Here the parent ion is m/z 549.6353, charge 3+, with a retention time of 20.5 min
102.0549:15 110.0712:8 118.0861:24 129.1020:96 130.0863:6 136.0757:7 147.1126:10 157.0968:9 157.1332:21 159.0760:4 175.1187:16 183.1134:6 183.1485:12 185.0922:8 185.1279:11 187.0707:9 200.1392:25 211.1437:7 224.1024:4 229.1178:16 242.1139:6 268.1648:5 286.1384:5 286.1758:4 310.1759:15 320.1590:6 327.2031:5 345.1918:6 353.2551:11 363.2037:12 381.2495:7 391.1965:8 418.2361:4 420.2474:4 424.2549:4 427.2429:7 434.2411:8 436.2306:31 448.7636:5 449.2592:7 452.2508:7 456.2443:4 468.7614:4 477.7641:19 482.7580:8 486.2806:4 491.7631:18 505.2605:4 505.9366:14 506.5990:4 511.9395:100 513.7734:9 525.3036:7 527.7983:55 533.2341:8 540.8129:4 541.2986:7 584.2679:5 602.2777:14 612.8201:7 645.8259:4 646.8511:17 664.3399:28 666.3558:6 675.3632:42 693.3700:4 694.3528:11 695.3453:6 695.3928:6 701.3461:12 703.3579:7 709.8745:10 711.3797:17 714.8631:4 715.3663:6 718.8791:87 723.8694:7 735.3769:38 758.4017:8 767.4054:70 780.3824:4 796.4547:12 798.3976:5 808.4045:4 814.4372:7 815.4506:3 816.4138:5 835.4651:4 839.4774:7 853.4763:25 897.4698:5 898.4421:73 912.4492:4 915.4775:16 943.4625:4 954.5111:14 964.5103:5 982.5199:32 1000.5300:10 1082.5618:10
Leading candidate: IPSGPIQDKWSKYK (secure, 99%)
Molecular formula: C77H119N19O21
Monoisotopic mass: 1645.8828 Da
Matched intensity: 43%
Source protein: succinate dehydrogenase (Amuc_0985, B2UQS9)
Taxon: Akkermansia muciniphila
Observed mass: 1645.884 Da
Order not shown by the fragments: S11-K12
Ion assignments: 129.1020 y_1-H2O; 130.0863 y_1-NH3; 136.0757 imm. Y; 147.1126 y_1; 183.1485 a_2; 211.1437 b_2; 224.1024 int PSG-H2O; 242.1139 int PSG; 268.1648 int GPI; 310.1759 y_2; 420.2474 y_6 2+; 424.2549 a_5; 434.2411 b_5-H2O; 452.2508 b_5; 468.7614 b_9 2+; 511.9395 y_13 3+; 525.3036 y_4; 646.8511 y_10 2+; 666.3558 y_11-H2O 2+; 675.3632 y_11 2+; 693.3700 y_5-H2O; 694.3528 y_5-NH3; 709.8745 y_12-H2O 2+; 711.3797 y_5; 718.8791 y_12 2+; 758.4017 y_13-H2O 2+; 767.4054 y_13 2+; 839.4774 y_6; 954.5111 y_7; 1082.5618 y_8

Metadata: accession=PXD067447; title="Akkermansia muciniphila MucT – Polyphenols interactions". In terms of species, the sample is from Akkermansia muciniphila ATCC BAA-835. Sample details: strain: MucT (ATCC BAA-835); material: cells; medium: basal medium; treatment: vehicle control; time: 21 h. Enzyme: trypsin. The mass spectrometer used was Orbitrap Exploris 480, with HCD as the fragmentation method.